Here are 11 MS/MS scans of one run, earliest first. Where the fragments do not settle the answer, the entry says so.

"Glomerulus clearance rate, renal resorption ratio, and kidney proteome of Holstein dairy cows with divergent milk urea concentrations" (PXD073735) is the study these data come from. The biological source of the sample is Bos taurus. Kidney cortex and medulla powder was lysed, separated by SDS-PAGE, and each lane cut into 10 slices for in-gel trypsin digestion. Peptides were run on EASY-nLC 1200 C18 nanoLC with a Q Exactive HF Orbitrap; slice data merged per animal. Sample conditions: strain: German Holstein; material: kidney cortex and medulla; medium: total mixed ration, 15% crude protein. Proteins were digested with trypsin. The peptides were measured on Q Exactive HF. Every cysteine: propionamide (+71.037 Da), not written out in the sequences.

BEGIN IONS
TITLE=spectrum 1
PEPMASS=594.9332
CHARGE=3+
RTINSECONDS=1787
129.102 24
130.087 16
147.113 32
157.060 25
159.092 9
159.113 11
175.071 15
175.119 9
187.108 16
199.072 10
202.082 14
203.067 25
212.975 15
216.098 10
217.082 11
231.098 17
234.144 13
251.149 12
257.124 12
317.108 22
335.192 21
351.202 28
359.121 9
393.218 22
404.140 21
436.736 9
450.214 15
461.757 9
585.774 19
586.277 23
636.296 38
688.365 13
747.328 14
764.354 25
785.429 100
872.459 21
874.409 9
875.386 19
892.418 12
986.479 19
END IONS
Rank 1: VSEETESQQQWDTSK via the M+1 peak
Posterior probability: 99%
Also possible: none in contention
From protein: Spectrin beta chain (SPTBN1, A0A3Q1MXU7); Order not shown by the fragments: V1-S2, E3-Q8
Interpreted peaks: y1 at 147.113, y2 at 234.144, y3 at 335.192, y4 at 450.214, y5 at 636.296, y6 at 764.354, y7 at 892.418, b2 at 187.108, y1-H2O at 129.102, y1-NH3 at 130.087, y3-H2O++ at 159.092, y6-NH3 at 747.328, y7-H2O at 874.409, y7-NH3 at 875.386, a2 at 159.113

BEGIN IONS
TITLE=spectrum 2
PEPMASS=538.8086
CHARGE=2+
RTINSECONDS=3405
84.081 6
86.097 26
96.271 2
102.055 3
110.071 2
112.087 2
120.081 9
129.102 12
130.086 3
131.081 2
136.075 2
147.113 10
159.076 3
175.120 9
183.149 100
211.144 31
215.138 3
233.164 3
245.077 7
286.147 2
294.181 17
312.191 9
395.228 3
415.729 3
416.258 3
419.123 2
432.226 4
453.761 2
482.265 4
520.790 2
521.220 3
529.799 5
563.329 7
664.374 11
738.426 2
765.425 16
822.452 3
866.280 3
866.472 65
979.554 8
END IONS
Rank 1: PITTTFLQR
Posterior probability: 99%
Also possible: none in contention
Error: +0.0 ppm; From protein: Amine oxidase [flavin-containing] B (MAOB, P56560); Order not shown by the fragments: L7-Q8
Interpreted peaks: y1 at 175.120, y3 at 416.258, y4 at 563.329, y5 at 664.374, y6 at 765.425, y7 at 866.472, y8 at 979.554, b2 at 211.144, b3 at 312.191, y2-NH3 at 286.147, b3-H2O at 294.181, b4-H2O at 395.228, a2 at 183.149, precursor-H2O++ at 529.799, internal-IT at 215.138, imm L/I at 86.097, imm R-NH3 at 112.087, imm F at 120.081

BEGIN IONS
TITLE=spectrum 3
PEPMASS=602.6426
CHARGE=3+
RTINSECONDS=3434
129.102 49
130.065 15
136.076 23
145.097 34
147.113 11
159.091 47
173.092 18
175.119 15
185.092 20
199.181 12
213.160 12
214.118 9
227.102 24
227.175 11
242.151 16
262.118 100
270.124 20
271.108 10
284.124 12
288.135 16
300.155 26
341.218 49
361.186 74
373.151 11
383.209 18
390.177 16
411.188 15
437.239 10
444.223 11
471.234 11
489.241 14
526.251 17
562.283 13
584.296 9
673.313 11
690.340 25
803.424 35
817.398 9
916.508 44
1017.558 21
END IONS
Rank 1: LLTQDQGQGGAPLPEPSP via the M+1 peak
Posterior probability: 60%
Also possible: none in contention
Interpreted peaks: y3 at 300.155, y5 at 526.251, b2 at 227.175, y2-H2O at 185.092, y4-H2O at 411.188, a2 at 199.181

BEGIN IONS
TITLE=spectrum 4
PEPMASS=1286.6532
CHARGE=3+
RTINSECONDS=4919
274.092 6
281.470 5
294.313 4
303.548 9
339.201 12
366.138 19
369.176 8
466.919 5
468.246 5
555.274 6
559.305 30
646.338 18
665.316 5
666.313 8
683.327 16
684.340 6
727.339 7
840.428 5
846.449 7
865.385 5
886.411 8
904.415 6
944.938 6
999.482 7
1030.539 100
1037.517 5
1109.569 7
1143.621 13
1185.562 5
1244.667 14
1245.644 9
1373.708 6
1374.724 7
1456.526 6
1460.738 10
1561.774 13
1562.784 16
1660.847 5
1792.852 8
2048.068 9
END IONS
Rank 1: QSEPIQPVNTWEISSLPSTTVTSETLPSSLSPSVEK via the M+2 peak
Posterior probability: 85%
Also possible: none in contention
From protein: Disks large homolog 1 (DLG1, A0A3Q1MC76); Order not shown by the fragments: Q1-I5, P7-T20, P27-S28, S29-L30, P32-K36
Interpreted peaks: y5 at 559.305, y6 at 646.338, y8 at 846.449, y10 at 1030.539, y11 at 1143.621, y12 at 1244.667, y13 at 1373.708, y14 at 1460.738, y15 at 1561.774, y16 at 1660.847, b5 at 555.274, b6 at 683.327, b6-H2O at 665.316, b6-NH3 at 666.313, b16-NH3 at 1792.852, internal-PIQ at 339.201, internal-EPIQ at 468.246, internal-PVNTWE at 727.339, y15 isotope at 1562.784

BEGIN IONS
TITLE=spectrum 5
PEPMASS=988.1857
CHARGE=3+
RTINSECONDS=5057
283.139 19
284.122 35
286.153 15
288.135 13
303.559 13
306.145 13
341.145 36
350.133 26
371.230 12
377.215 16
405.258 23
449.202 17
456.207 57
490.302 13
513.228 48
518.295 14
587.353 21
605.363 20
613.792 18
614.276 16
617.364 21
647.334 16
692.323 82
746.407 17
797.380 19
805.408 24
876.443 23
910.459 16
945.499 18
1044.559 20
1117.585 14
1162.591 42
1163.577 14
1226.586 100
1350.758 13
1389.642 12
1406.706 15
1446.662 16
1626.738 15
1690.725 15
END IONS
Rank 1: FSAVLVEPPPLSLPGAGLSAQDLSTGPGEGP via the M+2 peak
Posterior probability: 90%
Also possible: none in contention
From protein: Transcription intermediary factor 1-beta (TRIM28, E1BJG5); Order not shown by the fragments: F1-A3, V4-L5, P8-L13, P14-S24, P27-P31
Interpreted peaks: y5 at 456.207, y6 at 513.228, y7 at 614.276, b3 at 306.145, b5 at 518.295, b6 at 617.364, b7 at 746.407, b13 at 1350.758, y3-H2O at 284.122, y4-H2O at 341.145, b3-H2O at 288.135, a5 at 490.302, internal-PGAG at 283.139, internal-SAVL at 371.230, internal-PPPLSL at 605.363

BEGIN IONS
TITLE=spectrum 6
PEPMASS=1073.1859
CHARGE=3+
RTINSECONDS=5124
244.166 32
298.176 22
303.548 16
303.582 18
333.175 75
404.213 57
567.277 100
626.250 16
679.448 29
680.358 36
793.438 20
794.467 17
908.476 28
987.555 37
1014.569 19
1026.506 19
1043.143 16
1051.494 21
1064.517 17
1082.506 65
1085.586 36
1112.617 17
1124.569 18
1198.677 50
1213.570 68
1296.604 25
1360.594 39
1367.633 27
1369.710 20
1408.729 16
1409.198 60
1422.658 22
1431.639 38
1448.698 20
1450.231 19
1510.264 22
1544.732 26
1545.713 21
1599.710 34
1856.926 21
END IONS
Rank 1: KPVIAAVN(deam)GYALGGGCELAM(ox)MCDIIYAGEK via the M+1 peak
Posterior probability: 90%
Also possible: none in contention
Order not shown by the fragments: K1-V7, G9-Y10, G13-E17, G28-K30
Interpreted peaks: y3 at 333.175, y4 at 404.213, y5 at 567.277, y6 at 680.358, y7 at 793.438, y8 at 908.476, y9 at 1082.506, y10 at 1213.570, y11 at 1360.594, y12 at 1431.639, y13 at 1544.732, b7 at 679.448, b8 at 794.467, b10 at 1014.569, b11 at 1085.586, b12 at 1198.677, b19 at 1856.926, y9-H2O at 1064.517, y12-CH4SO at 1367.633

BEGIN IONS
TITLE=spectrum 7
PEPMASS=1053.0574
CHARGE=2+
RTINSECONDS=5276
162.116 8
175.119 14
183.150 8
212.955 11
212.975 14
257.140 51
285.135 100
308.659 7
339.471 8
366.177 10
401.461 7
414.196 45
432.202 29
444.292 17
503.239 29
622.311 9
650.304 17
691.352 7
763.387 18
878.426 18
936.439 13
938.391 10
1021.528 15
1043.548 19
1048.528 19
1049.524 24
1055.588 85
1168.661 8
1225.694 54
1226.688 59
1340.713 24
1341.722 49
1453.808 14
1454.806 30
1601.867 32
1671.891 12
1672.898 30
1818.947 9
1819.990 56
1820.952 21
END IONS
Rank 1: HFFAFIDGLPLSGQEGVLR via the M+2 peak
Posterior probability: 99%
Also possible: none in contention
From protein: 2-oxo-4-hydroxy-4-carboxy-5-ureidoimidazoline decarboxylase (URAD, A5PJD0); Order not shown by the fragments: H1-F2, P10-E15, G16-L18
Interpreted peaks: y1 at 175.119, y4 at 444.292, y10 at 1055.588, y11 at 1168.661, y12 at 1225.694, y13 at 1340.713, y14 at 1453.808, y16 at 1671.891, y17 at 1818.947, b2 at 285.135, b3 at 432.202, b4 at 503.239, b5 at 650.304, b6 at 763.387, b7 at 878.426, b9 at 1048.528, b3-H2O at 414.196, a2 at 257.140, a5 at 622.311, precursor-NH3++ at 1043.548, internal-FFA at 366.177, b9 isotope at 1049.524, y12 isotope at 1226.688, y13 isotope at 1341.722, y14 isotope at 1454.806, y16 isotope at 1672.898

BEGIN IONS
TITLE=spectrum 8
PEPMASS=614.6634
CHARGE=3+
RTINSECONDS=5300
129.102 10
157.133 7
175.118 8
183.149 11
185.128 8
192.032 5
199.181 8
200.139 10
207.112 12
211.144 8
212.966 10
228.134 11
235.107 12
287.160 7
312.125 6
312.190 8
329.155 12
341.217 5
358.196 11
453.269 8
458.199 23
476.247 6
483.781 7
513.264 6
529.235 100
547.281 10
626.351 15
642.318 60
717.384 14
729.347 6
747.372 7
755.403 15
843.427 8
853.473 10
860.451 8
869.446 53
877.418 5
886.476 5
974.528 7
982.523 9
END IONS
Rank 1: FSPLTSNLINLLAEN(-nh3)GR
Posterior probability: 75%
Also possible: none in contention
Interpreted peaks: y1 at 175.118, y3 at 329.155, y4 at 458.199, y5 at 529.235, y6 at 642.318, y7 at 755.403, y8 at 869.446, y9 at 982.523, b2 at 235.107, b7 at 747.372, b8 at 860.451, b8-NH3 at 843.427, a2 at 207.112, internal-LA-CO at 157.133, internal-PL-CO at 183.149, internal-LA at 185.128, internal-NL-CO at 200.139, internal-PL at 211.144, internal-NL at 228.134, internal-PLT at 312.190, internal-NLI at 341.217, internal-PLTSN at 513.264, internal-PLTSNL at 626.351

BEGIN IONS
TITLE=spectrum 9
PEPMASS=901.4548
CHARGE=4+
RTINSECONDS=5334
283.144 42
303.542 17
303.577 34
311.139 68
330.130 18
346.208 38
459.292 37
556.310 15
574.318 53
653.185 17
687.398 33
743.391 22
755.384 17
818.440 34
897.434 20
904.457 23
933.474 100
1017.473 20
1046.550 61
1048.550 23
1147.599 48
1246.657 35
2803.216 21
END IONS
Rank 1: YFVSSGSVTVNADSSVQLLAEEAVTLDMLDLGAAK via the M+2 peak
Posterior probability: 75%
Also possible: YFVSSGSVTVN(deam)ADSSVQLLAEEAVTLDMLDLGAAK via the M+1 peak [10%]
The extra dalton could be deamidation or an isotope peak.
From protein: ATP synthase F(1) complex subunit delta, mitochondrial (ATP5F1D, P05630)
Interpreted peaks (first sequence): y4 at 346.208, y5 at 459.292, y6 at 574.318, y7 at 687.398, y8 at 818.440, y9 at 933.474, y10 at 1046.550, y11 at 1147.599, y12 at 1246.657, b2 at 311.139, y6-H2O at 556.310, a2 at 283.144, internal-AEE at 330.130

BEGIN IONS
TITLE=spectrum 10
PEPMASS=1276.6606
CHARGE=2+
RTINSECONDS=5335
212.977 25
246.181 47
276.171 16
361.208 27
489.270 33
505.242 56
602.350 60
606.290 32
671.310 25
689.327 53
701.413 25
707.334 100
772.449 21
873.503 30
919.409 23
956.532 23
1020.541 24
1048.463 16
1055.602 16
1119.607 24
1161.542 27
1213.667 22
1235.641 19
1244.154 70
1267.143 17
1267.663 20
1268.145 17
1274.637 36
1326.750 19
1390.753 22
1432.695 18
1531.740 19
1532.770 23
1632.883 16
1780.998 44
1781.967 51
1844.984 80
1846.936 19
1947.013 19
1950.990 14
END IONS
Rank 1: GGFKDTTPDELLSAVM(ox)TAVLQDVK via the M+1 peak
Posterior probability: 99%
Also possible: none in contention
From protein: Acetyl-CoA acyltransferase 1 (ACAA1, Q3ZC41); Order not shown by the fragments: G1-D5, P8-D9, S13-A14, V23-K24
Interpreted peaks: y2 at 246.181, y3 at 361.208, y4 at 489.270, y5 at 602.350, y6 at 701.413, y7 at 772.449, y8 at 873.503, y9 at 1020.541, y10 at 1119.607, y13 at 1390.753, y15 at 1632.883, y17 at 1844.984, b5 at 505.242, b6 at 606.290, b7 at 707.334, b9 at 919.409, b10 at 1048.463, b11 at 1161.542, b12 at 1274.637, b14 at 1432.695, b15 at 1531.740, b7-H2O at 689.327, precursor-CH4SO++ at 1244.154, precursor-H2O++ at 1267.143, internal-FK at 276.171

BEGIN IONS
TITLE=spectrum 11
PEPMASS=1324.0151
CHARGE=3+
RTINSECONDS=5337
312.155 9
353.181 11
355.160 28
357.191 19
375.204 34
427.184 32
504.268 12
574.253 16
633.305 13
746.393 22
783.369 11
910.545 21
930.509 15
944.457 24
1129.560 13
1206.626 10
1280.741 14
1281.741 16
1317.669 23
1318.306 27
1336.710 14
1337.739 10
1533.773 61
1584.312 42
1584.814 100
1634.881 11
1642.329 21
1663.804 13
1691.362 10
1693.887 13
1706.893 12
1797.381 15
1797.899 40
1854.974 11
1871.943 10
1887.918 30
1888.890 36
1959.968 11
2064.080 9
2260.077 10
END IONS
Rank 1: QVFPDVDPGYLRPLIPTTAPQEPETFEAIIEDIEK via the M+2 peak
Posterior probability: 85%
Also possible: none in contention
From protein: Aromatic-L-amino-acid decarboxylase (DDC, P27718); Order not shown by the fragments: Q1-F3, P4-D5, V6-D7, P8-I15, P16-A19, P20-E22, P23-T25, F26-E27, A28-I29, D32-K35
Interpreted peaks: y4 at 504.268, y5 at 633.305, y6 at 746.393, y8 at 930.509, y10 at 1206.626, y13 at 1533.773, y16 at 1887.918, y16++ at 944.457, y20++ at 1129.560, y28++ at 1584.312, y30++ at 1691.362, y32++ at 1797.381, b3 at 375.204, b3-H2O at 357.191, b7-H2O at 783.369, b15-NH3 at 1693.887, b19-NH3 at 2064.080, precursor-NH3+++ at 1317.669, internal-PDV at 312.155, internal-PQE at 355.160, internal-PDVD at 427.184, y28++ isotope at 1584.814